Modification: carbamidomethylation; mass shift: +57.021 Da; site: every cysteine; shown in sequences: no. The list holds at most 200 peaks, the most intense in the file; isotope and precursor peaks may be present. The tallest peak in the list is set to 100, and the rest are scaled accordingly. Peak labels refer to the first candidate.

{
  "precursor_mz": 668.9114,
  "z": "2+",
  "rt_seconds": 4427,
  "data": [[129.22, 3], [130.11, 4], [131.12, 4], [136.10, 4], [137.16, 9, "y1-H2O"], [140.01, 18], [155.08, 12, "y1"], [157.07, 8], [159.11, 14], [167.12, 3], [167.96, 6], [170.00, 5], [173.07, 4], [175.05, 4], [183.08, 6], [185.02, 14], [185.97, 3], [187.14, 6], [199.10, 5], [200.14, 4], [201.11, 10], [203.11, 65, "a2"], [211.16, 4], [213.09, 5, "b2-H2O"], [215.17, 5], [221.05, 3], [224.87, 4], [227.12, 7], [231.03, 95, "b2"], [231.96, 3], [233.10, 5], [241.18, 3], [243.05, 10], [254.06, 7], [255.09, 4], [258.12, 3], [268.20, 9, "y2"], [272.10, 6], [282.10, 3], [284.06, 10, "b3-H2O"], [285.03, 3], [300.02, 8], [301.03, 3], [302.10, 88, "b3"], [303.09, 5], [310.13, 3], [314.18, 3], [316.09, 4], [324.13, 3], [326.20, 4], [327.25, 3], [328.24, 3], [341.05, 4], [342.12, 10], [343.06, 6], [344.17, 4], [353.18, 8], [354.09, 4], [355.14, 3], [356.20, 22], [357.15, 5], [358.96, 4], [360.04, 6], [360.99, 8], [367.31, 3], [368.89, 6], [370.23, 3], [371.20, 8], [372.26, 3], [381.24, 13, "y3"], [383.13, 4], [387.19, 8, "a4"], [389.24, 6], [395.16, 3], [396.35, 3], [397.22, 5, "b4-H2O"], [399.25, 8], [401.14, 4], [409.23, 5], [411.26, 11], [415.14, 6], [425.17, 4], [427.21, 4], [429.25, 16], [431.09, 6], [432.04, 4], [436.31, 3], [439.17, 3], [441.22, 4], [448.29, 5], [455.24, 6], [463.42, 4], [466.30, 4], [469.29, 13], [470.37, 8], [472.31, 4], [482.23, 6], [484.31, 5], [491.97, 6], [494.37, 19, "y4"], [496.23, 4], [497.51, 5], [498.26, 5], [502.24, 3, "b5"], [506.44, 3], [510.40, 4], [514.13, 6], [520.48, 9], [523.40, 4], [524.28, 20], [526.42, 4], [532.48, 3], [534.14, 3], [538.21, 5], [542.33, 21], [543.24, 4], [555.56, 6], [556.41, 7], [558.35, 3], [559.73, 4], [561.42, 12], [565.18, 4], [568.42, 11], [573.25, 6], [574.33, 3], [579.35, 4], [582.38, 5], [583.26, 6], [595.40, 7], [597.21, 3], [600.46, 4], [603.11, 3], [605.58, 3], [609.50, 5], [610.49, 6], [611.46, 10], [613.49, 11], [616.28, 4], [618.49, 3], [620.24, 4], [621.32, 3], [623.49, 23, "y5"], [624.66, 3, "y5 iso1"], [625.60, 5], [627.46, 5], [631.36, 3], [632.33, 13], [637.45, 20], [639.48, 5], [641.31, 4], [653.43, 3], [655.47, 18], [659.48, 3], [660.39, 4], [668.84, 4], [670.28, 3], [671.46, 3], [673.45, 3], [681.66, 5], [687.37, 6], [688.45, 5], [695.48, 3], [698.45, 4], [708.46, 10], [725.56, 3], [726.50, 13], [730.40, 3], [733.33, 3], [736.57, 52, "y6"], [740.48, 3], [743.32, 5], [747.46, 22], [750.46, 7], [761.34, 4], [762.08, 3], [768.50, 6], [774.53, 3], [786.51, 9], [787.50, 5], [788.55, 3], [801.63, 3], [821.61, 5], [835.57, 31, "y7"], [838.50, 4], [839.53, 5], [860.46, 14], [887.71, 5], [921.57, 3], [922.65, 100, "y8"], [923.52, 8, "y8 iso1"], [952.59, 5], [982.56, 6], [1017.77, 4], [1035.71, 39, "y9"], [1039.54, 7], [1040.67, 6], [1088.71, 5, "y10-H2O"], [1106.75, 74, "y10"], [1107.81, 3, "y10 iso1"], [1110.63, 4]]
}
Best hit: TEALSVIELLLK[Label:13C(6)15N(2)] (prob. 99%)
Formula: C55[13C]6H109N11[15N]2O19
Precursor mass error: -1.7 ppm
Explained intensity: 40%
Bonds covered: 10 of 11
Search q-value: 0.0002
Source protein: Proteasome adapter and scaffold protein ECM29 (ECPAS, Q5VYK3)
Protein's organism: Homo sapiens
Neutral mass: 1335.808 Da
Residues the ladder does not order: T1-E2

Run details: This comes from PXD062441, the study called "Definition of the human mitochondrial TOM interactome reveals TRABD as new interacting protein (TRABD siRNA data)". The sample derives from Homo sapiens. The sample: strain: HEK293 Flp-In T-REx; material: whole cell lysate; medium: SILAC DMEM high glucose with 10% dialyzed FBS; time: 72 h after siRNA transfection; silac mix: TRABD siRNA versus non-targeting siRNA. Protease for the digest: trypsin. Spectra from Orbitrap Ascend, fragmentation method HCD. Fragment m/z values are accurate only to about 0.5.